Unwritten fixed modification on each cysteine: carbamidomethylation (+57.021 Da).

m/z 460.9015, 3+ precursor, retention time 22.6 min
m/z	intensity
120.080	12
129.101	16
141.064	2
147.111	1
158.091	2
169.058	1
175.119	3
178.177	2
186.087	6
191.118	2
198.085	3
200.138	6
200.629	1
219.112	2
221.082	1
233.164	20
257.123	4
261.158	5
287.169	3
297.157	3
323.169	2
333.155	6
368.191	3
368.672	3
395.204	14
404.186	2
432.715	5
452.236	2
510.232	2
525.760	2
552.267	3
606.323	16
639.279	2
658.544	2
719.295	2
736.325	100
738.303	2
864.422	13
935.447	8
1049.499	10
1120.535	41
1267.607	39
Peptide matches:
#1 IFANAKPEDGYR 0.99
Formula: C62H93N17O19; Explained intensity: 83%; Cleavages seen: 10 of 11; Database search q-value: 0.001; Peptide ends: one end was not made by the enzyme; Residues whose order the peaks leave open: G10-Y11
Assigned peaks:
y6: 736.325
y10: 1120.535
y11: 1267.607
a2: 233.164
y3: 395.204
y7: 864.422
imm. F: 120.080
y9: 1049.499
y8: 935.447
AN internal: 186.087
FAN internal: 333.155
AK internal: 200.138
y7^2: 432.715
b2: 261.158
ANA internal: 257.123
y6^2: 368.672
y1: 175.119
y10-17^2: 552.267
y5: 639.279
y4: 510.232
y6-17: 719.295
FA-28 internal: 191.118
FA internal: 219.112
y1-17: 158.091

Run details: The sample is from Drosophila melanogaster. Experimental condition: strain: S2 cells; material: nuclear extract; extract: immunoprecipitation eluate. The proteins underwent trypsin digestion. Measured on Orbitrap Fusion Lumos.